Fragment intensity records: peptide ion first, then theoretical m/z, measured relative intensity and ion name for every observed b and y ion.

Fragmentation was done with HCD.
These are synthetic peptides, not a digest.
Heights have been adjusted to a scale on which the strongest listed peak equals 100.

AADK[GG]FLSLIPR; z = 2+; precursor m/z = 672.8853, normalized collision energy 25
143.081	1	b2
175.119	3	y1
258.108	1	b3
272.172	100	y2
385.256	30	y3
498.340	11	y4
500.246	17	b4
544.335	17	y8^2
585.372	50	y5
601.848	31	y9^2
637.367	6	y10^2
647.315	19	b5
698.456	38	y6
760.399	28	b6
845.524	44	y7
847.431	7	b7
960.515	22	b8
1073.599	57	b9
1087.662	3	y8
1170.652	3	b10
1202.689	3	y9

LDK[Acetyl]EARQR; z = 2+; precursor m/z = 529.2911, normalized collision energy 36
175.119	16	y1
229.118	3	b2
265.662	13	y4^2
300.155	4	b5^2
303.178	6	y2
330.183	1	y5^2
399.224	7	b3
415.236	100	y6^2
472.749	12	y7^2
755.405	7	b6
829.464	2	y6
883.463	2	b7

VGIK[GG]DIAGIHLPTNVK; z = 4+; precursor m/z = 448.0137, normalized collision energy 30
147.113	16	y1
157.097	7	b2
246.181	5	y2
256.663	3	b4^2
270.181	3	b3
279.666	5	y5^2
314.177	5	b5^2
350.542	1	y10^3
360.224	4	y3
404.737	45	y7^2
461.272	10	y4
489.790	38	y9^2
507.291	5	y13^3
512.319	4	b4
525.309	100	y10^2
544.986	9	y14^3
558.325	79	y5
559.819	1	b10^2
563.993	5	y15^3
581.851	12	y11^2
627.346	27	b5
639.364	17	y12^2
671.409	27	y6
715.412	2	b13^2
740.430	7	b6
760.433	7	y13^2
808.468	13	y7
978.573	2	y9
981.573	1	b9
1049.610	2	y10

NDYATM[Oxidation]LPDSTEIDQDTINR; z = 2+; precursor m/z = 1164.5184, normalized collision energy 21
175.119	8	y1
230.077	3	b2
289.162	19	y2
393.140	12	b3
402.246	6	y3
464.178	13	b4
503.294	10	y4
565.225	9	b5
618.321	9	y5
712.261	22	b6
746.379	11	y6
752.350	2	y13^2
808.892	2	y14^2
825.345	70	b7
861.406	27	y7
882.409	2	y15^2
922.398	2	b8
932.933	18	y16^2
968.452	13	y17^2
974.490	12	y8
1037.424	4	b9
1049.984	11	y18^2
1103.533	10	y9
1124.456	5	b10
1204.580	8	y10
1225.504	3	b11
1291.612	8	y11
1354.547	5	b12
1406.639	4	y12
1467.631	9	b13
1503.692	100	y13
1582.658	3	b14
1616.776	17	y14
1710.716	2	b15
1763.812	6	y15
1825.743	2	b16
1864.859	6	y16
1935.896	2	y17